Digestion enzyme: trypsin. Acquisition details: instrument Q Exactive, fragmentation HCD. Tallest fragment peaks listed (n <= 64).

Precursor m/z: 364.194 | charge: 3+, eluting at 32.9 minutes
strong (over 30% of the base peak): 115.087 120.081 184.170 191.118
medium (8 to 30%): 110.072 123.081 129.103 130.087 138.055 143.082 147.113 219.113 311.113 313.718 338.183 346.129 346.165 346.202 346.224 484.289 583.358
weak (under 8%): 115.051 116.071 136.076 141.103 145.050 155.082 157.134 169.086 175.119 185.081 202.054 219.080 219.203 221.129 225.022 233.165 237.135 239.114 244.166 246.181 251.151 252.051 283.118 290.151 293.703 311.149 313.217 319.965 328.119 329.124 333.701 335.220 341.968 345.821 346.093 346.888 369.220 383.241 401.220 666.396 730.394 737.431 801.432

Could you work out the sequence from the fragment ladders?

Neutral precursor mass: 1089.560 Da, from m/z 364.194 at charge 3+.

With water plus a proton (19.018) as the starting point, the y ladder from the C-terminus reads:
y1 147.113: +128.095 = K
y2 246.181: +99.068 = V
y3 383.241: +137.060 = H
y4 484.289: +101.048 = T
y5 583.358: +99.069 = V
y6 730.394: +147.036 = M(+15.99)
y7 801.432: +71.038 = A
Remainder from the last y ion to MH+: 289.14 = an unread stretch

Here is the b series, read from the N-terminus and starting from a proton (1.007):
b2 143.082: +142.075 = tentatively A + A
b3 290.151: +147.069 = F

Sequence with mass gaps: [142.075]FAM[Oxidation]VTHVK.

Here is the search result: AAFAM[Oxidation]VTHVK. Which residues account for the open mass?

AA accounts for the 142.075 gap (calc. 142.074).
The peptide's calculated mass is 1089.564 Da.

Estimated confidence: confident
Fragment annotation:
ion	m/z
immonium F	120.08
a2	115.09
immonium H	110.07
y1-H2O	129.10
b2	143.08
y1	147.11
y1-NH3	130.09
y5	583.36
y4	484.29
internal VTH	338.18
y6-CH4SO	666.40
y7-CH4SO 2+	369.22
y3	383.24
y6	730.39
y2	246.18
y7-CH4SO	737.43
y7	801.43
y7 2+	401.22
b3	290.15